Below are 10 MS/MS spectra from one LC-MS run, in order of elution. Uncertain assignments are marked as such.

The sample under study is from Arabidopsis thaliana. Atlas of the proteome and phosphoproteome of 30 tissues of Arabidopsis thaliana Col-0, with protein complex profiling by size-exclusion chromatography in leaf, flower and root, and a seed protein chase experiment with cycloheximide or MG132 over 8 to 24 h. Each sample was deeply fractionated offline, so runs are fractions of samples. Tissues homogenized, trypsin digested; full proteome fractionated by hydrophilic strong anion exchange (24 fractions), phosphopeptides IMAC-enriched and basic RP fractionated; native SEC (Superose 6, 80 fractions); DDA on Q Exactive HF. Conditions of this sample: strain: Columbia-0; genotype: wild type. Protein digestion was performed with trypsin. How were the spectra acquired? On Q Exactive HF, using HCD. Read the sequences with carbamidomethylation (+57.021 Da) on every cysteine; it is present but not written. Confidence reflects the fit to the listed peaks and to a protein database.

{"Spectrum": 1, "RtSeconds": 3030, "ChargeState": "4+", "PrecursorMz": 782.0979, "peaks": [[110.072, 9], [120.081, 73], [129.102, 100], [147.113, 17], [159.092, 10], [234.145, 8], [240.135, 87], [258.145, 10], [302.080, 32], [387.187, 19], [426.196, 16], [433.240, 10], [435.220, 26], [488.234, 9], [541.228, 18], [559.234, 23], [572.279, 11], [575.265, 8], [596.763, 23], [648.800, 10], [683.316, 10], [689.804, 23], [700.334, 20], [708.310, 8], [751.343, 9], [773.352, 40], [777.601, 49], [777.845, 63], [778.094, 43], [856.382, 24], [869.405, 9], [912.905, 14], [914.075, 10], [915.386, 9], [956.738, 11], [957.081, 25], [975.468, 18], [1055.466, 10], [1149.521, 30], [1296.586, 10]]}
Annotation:
  110.072 immonium H
  120.081 immonium F
  129.102 y1-H2O
  147.113 y1
  240.135 b2-H2O
  258.145 b2
  387.187 b3
  426.196 b4-H2O
  435.220 y4
  488.234 y8(2+)
  541.228 b5-H2O
  559.234 b5
  572.279 y5
  575.265 y10(2+)
  648.800 y11(2+)
  683.316 y6-NH3
  700.334 y6
  708.310 b13(2+)
  777.601 precursor-H2O(4+)
  777.845 precursor-NH3(4+)
  778.094 precursor-NH3(4+) M+1
  856.382 y24(3+)
  912.905 y17(2+)
  915.386 b18(2+)
  956.738 y27(3+)
  957.081 y27(3+) M+1
  975.468 y8
  1149.521 y10
  1296.586 y11
Top hit: EKEGN[+0.9840]GIEEADKNGDNGAFSSFQQHSSNK (confidence 85%) or none of these (confidence 15%)
Molecular formula: C128H193N39O53
Calculated monoisotopic mass: 3124.3606 Da

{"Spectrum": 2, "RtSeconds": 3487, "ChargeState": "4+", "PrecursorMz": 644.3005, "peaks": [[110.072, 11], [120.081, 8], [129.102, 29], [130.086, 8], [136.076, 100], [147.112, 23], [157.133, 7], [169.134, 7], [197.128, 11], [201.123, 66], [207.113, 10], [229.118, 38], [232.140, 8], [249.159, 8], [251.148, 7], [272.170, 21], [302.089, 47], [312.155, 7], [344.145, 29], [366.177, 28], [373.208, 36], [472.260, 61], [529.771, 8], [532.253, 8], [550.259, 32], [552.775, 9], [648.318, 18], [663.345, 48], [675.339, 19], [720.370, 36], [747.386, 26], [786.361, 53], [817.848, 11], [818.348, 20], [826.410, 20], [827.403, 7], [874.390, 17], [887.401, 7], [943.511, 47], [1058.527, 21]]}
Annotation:
  110.072 immonium H
  129.102 y1-H2O
  130.086 y1-NH3
  136.076 immonium Y
  147.112 y1
  201.123 SI internal
  229.118 LD internal
  251.148 b2
  366.177 b3
  373.208 y3
  532.253 b5-H2O
  550.259 b5
  663.345 b6
  786.361 y7
  817.848 y14(2+)
  818.348 y14(2+) M+1
  826.410 b7
  874.390 y15(2+)
  887.401 y8
Top hit: HLDPSIYLM[+15.9949]NDENKTPSNDPEK at M+1 (confidence 90%)
Molecular formula: C109H169N29O41S
Calculated monoisotopic mass: 2572.1751 Da

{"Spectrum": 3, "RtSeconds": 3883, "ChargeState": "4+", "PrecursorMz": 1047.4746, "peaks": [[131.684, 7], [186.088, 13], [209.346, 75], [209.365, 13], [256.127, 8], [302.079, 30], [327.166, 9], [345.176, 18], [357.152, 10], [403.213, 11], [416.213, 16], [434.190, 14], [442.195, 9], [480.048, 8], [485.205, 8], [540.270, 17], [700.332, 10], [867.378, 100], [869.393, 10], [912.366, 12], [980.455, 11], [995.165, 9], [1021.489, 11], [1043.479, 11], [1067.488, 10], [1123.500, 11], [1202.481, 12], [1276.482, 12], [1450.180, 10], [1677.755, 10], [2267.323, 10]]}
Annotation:
  186.088 b2
  327.166 PQT internal
  357.152 b4
  403.213 y3
  434.190 y7(2+)
  442.195 SEPQ internal
  485.205 b5
  540.270 y4
  867.378 y7
  912.366 b9-NH3
  980.455 y8
  1067.488 y9
  1202.481 b12
Top hit: NAGNQTDDIGSEPQTDALIADKNQSATCTTSLPDDHPMR at M+2 (confidence 40%) or NAGNQTDDIGSEPQTDALIADKN[+0.9840]QSATCTTSLPDDHPMR at M+1 (confidence 15%) or none of these (confidence 45%)
Deamidation and a 13C precursor both add about 1 Da.

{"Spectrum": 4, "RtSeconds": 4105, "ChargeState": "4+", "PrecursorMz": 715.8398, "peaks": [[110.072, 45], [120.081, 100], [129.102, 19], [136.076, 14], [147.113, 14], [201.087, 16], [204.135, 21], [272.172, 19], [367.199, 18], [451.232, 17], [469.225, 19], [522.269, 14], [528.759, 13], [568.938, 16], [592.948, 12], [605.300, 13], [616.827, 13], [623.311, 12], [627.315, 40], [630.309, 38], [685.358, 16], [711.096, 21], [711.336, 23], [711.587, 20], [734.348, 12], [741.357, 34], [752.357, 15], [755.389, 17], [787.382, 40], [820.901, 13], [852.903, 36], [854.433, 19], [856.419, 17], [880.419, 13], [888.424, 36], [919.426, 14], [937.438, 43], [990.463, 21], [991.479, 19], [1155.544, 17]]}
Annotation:
  110.072 immonium H
  120.081 immonium F
  129.102 y1-H2O
  136.076 immonium Y
  147.113 y1
  201.087 b2
  204.135 y2
  367.199 y3
  451.232 b4
  469.225 b9(2+)
  522.269 b5
  568.938 y15(3+)
  605.300 b6-H2O
  616.827 y11(2+)
  623.311 b6
  627.315 y5
  685.358 y12(2+)
  711.096 precursor-H2O(4+)
  711.336 precursor-NH3(4+)
  711.587 precursor-NH3(4+) M+1
  734.348 b7-H2O
  741.357 y6
  752.357 b7
  755.389 y14-CH4SO(2+)
  787.382 y14(2+)
  820.901 y15-CH4SO(2+)
  852.903 y15(2+)
  854.433 y7
  856.419 y16-CH4SO(2+)
  880.419 b8
  888.424 y16(2+)
  919.426 b9-H2O
  937.438 b9
  990.463 y18(2+)
  1155.544 b11
Top hit: EAIHATEQGFAMGM[+15.9949]HGALHINPYYGK at M+1 (confidence 95%)
Molecular formula: C127H187N35O37S2
Calculated monoisotopic mass: 2858.3269 Da

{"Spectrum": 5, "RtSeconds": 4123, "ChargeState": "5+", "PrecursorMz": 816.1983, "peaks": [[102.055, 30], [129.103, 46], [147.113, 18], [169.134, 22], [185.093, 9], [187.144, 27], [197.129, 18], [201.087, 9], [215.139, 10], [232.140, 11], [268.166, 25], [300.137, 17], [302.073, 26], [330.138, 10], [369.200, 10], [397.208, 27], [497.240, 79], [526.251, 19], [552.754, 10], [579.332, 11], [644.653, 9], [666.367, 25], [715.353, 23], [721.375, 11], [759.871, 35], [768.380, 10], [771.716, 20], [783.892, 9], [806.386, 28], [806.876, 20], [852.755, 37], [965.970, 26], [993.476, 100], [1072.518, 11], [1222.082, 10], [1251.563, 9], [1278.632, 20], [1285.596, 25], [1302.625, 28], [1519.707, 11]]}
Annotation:
  102.055 immonium E
  185.093 PS internal
  187.144 a2
  197.129 b2-H2O
  201.087 AE internal
  215.139 b2
  232.140 y2
  268.166 PVA internal
  300.137 PAM internal
  369.200 y3
  397.208 PVAE internal
  497.240 y9(2+)
  526.251 PVAEE internal
  552.754 y10-H2O(2+)
  579.332 y5
  666.367 y6
  715.353 b19(3+)
  759.871 y14(2+)
  852.755 b23(3+)
  965.970 y18(2+)
  993.476 y9
  1072.518 b19(2+)
  1222.082 b22(2+)
  1251.563 y11
  1278.632 b23(2+)
Top hit: TLSKYEEMNKPSAPLTSHEPAMIPVAEEPDDSPIHGR at M+3 (confidence 90%)
Molecular formula: C176H277N47O60S2
Calculated monoisotopic mass: 4072.9510 Da

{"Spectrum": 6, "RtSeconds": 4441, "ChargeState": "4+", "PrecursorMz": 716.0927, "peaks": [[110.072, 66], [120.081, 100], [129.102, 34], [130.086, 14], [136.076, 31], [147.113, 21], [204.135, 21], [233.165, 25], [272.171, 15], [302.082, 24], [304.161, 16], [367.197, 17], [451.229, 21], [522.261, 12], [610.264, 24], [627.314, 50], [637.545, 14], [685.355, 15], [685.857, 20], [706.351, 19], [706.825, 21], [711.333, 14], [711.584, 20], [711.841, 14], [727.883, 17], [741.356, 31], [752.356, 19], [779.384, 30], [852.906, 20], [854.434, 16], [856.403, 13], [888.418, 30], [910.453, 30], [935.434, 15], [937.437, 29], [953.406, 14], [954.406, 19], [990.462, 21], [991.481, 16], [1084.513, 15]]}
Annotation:
  110.072 immonium H
  120.081 immonium F
  129.102 y1-H2O
  130.086 y1-NH3
  136.076 immonium Y
  147.113 y1
  204.135 y2
  367.197 y3
  451.229 b4
  522.261 b5
  627.314 y5
  685.355 y12(2+)
  685.857 y12(2+) M+1
  711.333 precursor-NH3(4+)
  711.584 precursor-NH3(4+) M+1
  711.841 precursor-NH3(4+) M+2
  741.356 y6
  752.356 b7
  779.384 y14(2+)
  852.906 y15(2+)
  854.434 y7
  888.418 y16(2+)
  937.437 b9
  990.462 y18(2+)
  1084.513 b10
Top hit: EAIHATEQGFAM[+15.9949]GMHGALHINPYYGK at M+2 (confidence 90%) or EAIHATEQGFAMGM[+15.9949]HGALHINPYYGK at M+2 (confidence 10%)
Positional isomers that this scan does not fully resolve.
Molecular formula: C127H187N35O37S2
Calculated monoisotopic mass: 2858.3269 Da

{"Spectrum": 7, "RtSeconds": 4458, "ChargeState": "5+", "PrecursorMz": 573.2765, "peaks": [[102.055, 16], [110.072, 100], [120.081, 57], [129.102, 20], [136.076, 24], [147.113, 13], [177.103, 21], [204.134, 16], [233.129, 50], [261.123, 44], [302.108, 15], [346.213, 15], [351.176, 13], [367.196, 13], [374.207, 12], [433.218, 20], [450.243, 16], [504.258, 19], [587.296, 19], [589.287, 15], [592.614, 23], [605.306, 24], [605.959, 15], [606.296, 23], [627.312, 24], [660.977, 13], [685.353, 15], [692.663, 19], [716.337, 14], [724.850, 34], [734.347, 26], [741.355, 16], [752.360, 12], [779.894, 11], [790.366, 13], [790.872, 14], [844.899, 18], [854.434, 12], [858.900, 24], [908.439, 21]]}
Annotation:
  102.055 a1
  110.072 immonium H
  120.081 immonium F
  129.102 y1-H2O
  136.076 immonium Y
  147.113 y1
  204.134 y2
  233.129 PY-CO internal
  261.123 PY internal
  367.196 y3
  433.218 b4-H2O
  504.258 b5-H2O
  592.614 y16(3+)
  605.306 b6-H2O
  627.312 y5
  685.353 y12(2+)
  734.347 b7-H2O
  741.355 y6
  752.360 b7
  854.434 y7
Top hit: EAIHATEQGFAMGM[+15.9949]HGALHINPYYGK at M+3 (confidence 45%) or EAIHATEQGFAM[+15.9949]GMHGALHINPYYGK at M+3 (confidence 45%)
Positional isomers that this scan does not fully resolve.

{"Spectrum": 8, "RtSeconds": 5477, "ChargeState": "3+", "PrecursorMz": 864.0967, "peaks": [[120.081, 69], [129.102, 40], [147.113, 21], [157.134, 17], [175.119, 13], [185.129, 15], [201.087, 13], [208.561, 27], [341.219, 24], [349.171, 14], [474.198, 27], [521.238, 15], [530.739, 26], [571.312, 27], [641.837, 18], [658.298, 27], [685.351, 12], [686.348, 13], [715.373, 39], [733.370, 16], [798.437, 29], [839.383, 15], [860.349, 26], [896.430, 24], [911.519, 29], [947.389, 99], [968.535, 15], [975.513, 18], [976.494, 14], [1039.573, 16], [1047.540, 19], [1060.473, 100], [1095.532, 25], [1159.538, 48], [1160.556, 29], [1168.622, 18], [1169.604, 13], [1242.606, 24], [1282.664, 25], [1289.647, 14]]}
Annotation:
  120.081 immonium F
  129.102 y1-H2O
  147.113 y1
  157.134 AL-CO internal
  185.129 AL internal
  201.087 EA internal
  341.219 LNL internal
  474.198 y8(2+)
  521.238 y4
  530.739 y9(2+)
  571.312 b5
  641.837 b12(2+)
  658.298 y5
  685.351 b6
  715.373 b13(2+)
  798.437 b7
  839.383 y15(2+)
  860.349 y7
  911.519 b8
  947.389 y8
  968.535 b9
  1039.573 b10
  1060.473 y9
  1159.538 y10
  1168.622 b11
  1282.664 b12
Top hit: KEEALNLLGAENFVISSDHDQMK at M+2 (confidence 99%)
Molecular formula: C111H178N30O39S
Calculated monoisotopic mass: 2587.2588 Da

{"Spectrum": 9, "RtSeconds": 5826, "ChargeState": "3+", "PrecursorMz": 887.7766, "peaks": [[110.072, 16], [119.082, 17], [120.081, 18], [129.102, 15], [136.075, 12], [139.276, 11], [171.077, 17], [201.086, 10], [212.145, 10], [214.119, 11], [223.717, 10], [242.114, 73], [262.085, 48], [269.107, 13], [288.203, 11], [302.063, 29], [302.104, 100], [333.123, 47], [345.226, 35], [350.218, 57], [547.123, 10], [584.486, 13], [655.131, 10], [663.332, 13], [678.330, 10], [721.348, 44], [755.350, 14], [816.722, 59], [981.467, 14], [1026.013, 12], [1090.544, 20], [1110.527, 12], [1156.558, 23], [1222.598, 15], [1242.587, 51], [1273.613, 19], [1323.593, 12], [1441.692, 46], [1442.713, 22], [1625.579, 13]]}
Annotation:
  110.072 immonium H
  136.075 immonium Y
  345.226 y3
  350.218 b3
  663.332 b12(2+)
  816.722 y21(3+)
  981.467 b9
  1026.013 y18(2+)
  1090.544 y19(2+)
  1222.598 y10
Top hit: LVHMENSGLVNMLLNDKYEDLGR at M+1 (confidence 90%)
Molecular formula: C114H186N32O37S2
Calculated monoisotopic mass: 2659.3098 Da
Species: Arabidopsis thaliana

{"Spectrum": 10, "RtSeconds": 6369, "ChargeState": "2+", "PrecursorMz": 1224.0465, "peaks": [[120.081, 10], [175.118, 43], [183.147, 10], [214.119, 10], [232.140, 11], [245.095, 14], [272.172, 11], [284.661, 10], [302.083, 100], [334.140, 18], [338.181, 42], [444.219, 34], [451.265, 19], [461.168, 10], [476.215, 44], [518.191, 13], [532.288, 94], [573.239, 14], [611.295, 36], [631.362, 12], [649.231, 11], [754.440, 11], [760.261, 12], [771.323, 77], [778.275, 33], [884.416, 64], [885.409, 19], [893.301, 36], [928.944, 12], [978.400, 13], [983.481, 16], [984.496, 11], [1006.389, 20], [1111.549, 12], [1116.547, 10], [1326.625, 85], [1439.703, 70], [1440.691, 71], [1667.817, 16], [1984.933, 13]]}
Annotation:
  175.118 y1
  245.095 PM[+15.9949] internal
  338.181 y2
  451.265 y3
  461.168 b4
  518.191 b5
  611.295 y4
  649.231 b6
  760.261 b7-H2O
  771.323 y5
  778.275 b7
  884.416 y6
  893.301 b8
  983.481 y7
  1006.389 b9
  1111.549 y8
  1326.625 y10
  1439.703 y11
  1667.817 y13
  1984.933 y16
Top hit: SPM[+15.9949]EGMEDILTNQVICCIYR at M+2 (confidence 98%)
Molecular formula: C101H165N27O35S4
Calculated monoisotopic mass: 2444.0844 Da